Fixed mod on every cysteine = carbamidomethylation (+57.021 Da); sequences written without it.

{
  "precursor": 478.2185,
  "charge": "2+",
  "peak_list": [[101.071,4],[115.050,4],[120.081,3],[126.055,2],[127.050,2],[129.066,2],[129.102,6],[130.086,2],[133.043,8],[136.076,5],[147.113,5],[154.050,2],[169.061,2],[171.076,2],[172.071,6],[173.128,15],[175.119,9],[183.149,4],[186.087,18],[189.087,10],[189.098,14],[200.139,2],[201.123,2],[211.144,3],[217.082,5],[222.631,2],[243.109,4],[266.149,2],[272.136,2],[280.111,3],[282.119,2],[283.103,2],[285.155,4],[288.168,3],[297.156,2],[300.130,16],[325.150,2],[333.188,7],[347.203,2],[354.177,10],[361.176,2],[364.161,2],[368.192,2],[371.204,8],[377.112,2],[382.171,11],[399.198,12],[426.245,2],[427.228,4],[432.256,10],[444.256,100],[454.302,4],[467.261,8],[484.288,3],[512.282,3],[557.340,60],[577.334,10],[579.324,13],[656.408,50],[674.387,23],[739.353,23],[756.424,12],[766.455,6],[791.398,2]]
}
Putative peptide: SECFVTGR - highly likely, 90%
Molecular formula: C39H62N12O14S
Mass error: -0.5 ppm
Cleavages seen: 5 of 7
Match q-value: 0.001
Observed mass: 954.422 Da
Order not shown by the fragments: S1-E2, T6-G7
Fragment assignments: {"y1": 175.119, "y3": 333.188, "y4": 432.256, "y5": 579.324, "y6": 739.353, "b2": 217.082, "b3": 377.112, "y6-18^2+": 361.176, "a2": 189.087, "imm(F)": 120.081, "imm(C(cam))": 133.043}

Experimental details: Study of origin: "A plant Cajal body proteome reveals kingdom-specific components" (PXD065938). The sample was prepared from Nicotiana benthamiana. Sample conditions: material: leaf nuclear fractions and isolated Cajal bodies; extract: fluorescence-activated sorted nuclei and particles, crosslink reversed; method: label-free, Orbitrap Exploris 480, top20 HCD; pooled peak list. Cleaved with trypsin. These are deconvoluted peaks, so an ion of higher charge, the precursor included, can appear at its 1+ m/z.